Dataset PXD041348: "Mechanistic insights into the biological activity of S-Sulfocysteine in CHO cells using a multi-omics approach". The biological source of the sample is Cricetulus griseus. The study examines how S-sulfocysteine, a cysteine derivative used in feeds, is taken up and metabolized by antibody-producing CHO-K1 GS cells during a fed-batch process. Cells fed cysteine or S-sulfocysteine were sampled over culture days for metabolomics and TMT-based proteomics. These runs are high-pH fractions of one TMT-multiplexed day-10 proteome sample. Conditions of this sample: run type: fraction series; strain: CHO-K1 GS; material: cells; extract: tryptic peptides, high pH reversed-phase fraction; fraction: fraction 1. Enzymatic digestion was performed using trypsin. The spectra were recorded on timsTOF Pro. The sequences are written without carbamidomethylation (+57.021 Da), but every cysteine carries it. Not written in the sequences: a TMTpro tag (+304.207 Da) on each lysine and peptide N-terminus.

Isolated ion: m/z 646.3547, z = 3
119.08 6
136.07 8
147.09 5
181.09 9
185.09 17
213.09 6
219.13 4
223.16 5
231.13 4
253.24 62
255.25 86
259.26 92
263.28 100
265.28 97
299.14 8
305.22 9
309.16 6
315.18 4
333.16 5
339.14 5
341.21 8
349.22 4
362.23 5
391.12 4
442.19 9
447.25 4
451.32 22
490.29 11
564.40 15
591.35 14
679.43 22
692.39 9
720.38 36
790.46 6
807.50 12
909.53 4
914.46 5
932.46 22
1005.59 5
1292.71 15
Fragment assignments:
m/z 451.32: y1+ +K
m/z 564.40: y2+ +I
m/z 679.43: y3+ +D
m/z 807.50: y4+ +Q
m/z 1005.59: y6+ +PT
m/z 362.23: b1+ +G
m/z 490.29: b2+ +Q
m/z 591.35: b3+ +T
m/z 720.38: b4+ +E
m/z 932.46: b6+ +PD
m/z 790.46: y4-NH3+
m/z 914.46: b6-H2O+
m/z 692.39: a4+
m/z 442.19: DPTQ internal
m/z 305.22: cleaved tag
Likeliest peptide: GQTEPDPTQDIK
Match probability: 0.99
Modifications: only the fixed ones
Calculated monoisotopic mass: 1936.0399 Da
Matched intensity: 26%
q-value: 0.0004
Residues the ladder does not order: P5-D6, P7-T8